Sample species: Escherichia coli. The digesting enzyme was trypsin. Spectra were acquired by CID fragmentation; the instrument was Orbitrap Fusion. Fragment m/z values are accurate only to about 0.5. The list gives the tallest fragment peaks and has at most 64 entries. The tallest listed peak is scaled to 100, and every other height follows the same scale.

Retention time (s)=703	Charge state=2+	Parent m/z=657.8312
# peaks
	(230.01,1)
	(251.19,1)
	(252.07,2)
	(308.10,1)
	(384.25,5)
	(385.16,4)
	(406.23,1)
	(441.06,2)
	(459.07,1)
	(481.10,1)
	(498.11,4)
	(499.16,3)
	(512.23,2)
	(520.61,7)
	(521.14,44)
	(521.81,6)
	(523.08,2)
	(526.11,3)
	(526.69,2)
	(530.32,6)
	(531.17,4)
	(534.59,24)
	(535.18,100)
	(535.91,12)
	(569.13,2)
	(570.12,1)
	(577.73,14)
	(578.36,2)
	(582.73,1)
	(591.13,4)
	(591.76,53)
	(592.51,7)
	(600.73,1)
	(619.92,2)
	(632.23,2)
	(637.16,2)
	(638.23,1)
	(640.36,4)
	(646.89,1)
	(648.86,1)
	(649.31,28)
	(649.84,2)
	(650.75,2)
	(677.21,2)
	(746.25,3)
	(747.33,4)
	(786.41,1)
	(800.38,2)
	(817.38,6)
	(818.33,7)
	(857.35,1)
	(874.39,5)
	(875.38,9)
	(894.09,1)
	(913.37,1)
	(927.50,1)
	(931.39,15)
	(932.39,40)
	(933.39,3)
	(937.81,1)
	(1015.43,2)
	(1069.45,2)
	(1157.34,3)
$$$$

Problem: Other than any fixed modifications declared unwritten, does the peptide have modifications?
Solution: Yes. To be listed: a TMT 6/10/11-plex tag on the N-terminus.

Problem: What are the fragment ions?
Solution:
y3 +HLD	384.25
y4 +G	441.06
y5 +G	498.11
b4	530.32
b6 +ES	746.25
b7 +A	817.38
b8 +G	874.39
b9 +G	931.39
b10 2+ +H	535.18
b11 2+ +L	591.76

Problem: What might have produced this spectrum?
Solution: [TMT6plex]-ASAAESAGGHLD (confidence 99%)

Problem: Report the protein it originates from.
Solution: Superoxide dismutase [Cu-Zn] (sodC, P0AGD2), residues 83 to 94.

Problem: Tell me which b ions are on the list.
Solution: b4, b6, b7, b8, b9, b10 and b11.

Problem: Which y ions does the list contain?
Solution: y3, y4 and y5.

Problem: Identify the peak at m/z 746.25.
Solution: m/z 746.25 is assigned as b6, that is, the first 6 residues (ASAAES), charge 1+.